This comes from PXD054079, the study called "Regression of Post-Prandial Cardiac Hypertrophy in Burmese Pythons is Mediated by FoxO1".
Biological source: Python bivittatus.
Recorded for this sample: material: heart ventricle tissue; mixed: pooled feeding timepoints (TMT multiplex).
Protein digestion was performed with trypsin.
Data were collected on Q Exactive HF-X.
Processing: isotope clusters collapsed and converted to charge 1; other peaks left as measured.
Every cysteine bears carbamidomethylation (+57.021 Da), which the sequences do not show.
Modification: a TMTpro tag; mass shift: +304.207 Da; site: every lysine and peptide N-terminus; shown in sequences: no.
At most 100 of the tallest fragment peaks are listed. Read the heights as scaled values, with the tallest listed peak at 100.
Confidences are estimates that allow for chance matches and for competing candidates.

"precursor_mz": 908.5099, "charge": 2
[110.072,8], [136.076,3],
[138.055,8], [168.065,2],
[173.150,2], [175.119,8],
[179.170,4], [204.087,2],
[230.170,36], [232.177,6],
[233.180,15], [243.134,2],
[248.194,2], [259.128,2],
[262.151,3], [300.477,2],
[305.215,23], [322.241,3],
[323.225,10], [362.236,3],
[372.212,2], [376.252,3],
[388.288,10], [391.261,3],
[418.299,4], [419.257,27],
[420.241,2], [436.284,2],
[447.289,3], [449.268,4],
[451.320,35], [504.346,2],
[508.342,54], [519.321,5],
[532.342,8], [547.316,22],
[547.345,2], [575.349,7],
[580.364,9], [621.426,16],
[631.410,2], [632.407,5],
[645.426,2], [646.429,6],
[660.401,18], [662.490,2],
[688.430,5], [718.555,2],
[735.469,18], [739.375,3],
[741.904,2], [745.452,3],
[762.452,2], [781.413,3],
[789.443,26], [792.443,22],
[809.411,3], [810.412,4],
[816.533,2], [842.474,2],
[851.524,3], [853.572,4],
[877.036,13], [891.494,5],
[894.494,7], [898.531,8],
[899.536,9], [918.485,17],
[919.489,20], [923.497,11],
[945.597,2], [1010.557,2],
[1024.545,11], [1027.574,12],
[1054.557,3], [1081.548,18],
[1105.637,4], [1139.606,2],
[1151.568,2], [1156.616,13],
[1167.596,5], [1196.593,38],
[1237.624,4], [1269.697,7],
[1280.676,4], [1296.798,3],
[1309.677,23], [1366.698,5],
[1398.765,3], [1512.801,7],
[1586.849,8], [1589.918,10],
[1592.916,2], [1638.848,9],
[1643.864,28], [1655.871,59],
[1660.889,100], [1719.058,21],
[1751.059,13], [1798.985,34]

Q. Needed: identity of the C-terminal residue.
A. Lysine, i.e. K.

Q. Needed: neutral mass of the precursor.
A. By the relation M = (m/z − 1.00728) × 2, M is 1815.005 Da.

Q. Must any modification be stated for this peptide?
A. Modifications to report: none.

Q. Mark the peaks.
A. 451.320 is y1 +K | 508.342 is y2 +G | 621.426 is y3 +I | 735.469 is y4 +N | 898.531 is y5 +Y | 1027.574 is y6 +E | 1156.616 is y7 +E | 1269.697 is y8 +L | 419.257 is b1 +N | 547.316 is b2 +Q | 660.401 is b3 +L | 789.443 is b4 +E | 918.485 is b5 +E | 1081.548 is b6 +Y | 1010.557 is y6-NH3 | 391.261 is a1 | 519.321 is a2 | 632.407 is a3 | 136.076 is imm Y | 305.215 is cleaved tag | 899.536 is y5 isotope

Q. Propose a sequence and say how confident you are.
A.
1. NQLEEYNIGK - 99%